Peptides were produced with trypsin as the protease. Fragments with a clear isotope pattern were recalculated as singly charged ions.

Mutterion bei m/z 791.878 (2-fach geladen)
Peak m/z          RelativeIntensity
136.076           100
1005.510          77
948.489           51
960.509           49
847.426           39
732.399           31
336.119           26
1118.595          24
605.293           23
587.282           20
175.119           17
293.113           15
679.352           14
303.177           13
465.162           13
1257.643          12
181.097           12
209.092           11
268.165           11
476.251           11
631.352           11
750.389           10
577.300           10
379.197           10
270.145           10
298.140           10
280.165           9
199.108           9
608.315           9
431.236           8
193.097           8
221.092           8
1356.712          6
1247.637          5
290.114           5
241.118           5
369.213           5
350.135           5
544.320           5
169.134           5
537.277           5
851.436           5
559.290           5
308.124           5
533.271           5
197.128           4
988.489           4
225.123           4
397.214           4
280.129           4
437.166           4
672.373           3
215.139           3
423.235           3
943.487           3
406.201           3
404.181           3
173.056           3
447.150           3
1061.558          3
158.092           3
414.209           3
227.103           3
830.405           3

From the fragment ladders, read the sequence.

In neutral form, the 2+ precursor at m/z 791.878 has a mass of 1581.741 Da.

y ladder as read from the C-terminus, with water plus a proton (19.018) as the base:
y1 175.119: +156.101 = R
y3 423.235: +248.116 = tentatively F + T, order unknown
y4 537.277: +114.042 = N
y5 608.315: +71.038 = A
y6 679.352: +71.037 = A
y7 750.389: +71.037 = A
y8 851.436: +101.047 = T
y9 948.489: +97.053 = P
y10 1005.510: +57.021 = G
y11 1118.595: +113.085 = L/I
y12 1247.637: +129.042 = E
From the last y ion to the whole peptide (MH+): 335.11 = residues left unassigned

Reading from the N-terminal end, the b series starts at a proton (1.007):
b2 173.056: +172.049 = tentatively D + G, order unknown
b3 336.119: +163.063 = Y
b4 465.162: +129.043 = E

These singly charged ions give only part of the sequence: <172.049>YELGPTAAAN<248.116>R. Read L as L or I.

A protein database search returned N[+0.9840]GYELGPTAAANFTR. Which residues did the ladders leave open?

172.049: N[+0.9840]G, 172.048 by calculation
248.116: FT, 248.116 by calculation
Calculated mass 1581.742 Da; observed 1581.741 Da.

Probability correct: 98%
Assigned peaks:
* 136.08 = Y immonium
* 1005.51 = y10
* 948.49 = y9
* 336.12 = b3
* 1118.60 = y11
* 175.12 = y1
* 293.11 = int(YE)
* 679.35 = y6
* 465.16 = b4
* 181.10 = int(PT-H2O)
* 268.17 = int(LGP)
* 750.39 = y7
* 270.15 = int(PTA)
* 199.11 = int(PT)
* 608.32 = y5
* 193.10 = int(GY-CO)
* 221.09 = int(GY)
* 1247.64 = y12
* 369.21 = int(LGPT)
* 350.14 = int(GYE)
* 537.28 = y4
* 851.44 = y8
* 308.12 = a3
* 988.49 = y10-NH3
* 437.17 = a4
* 423.24 = y3
* 173.06 = b2
* 447.15 = b4-H2O
* 158.09 = y1-NH3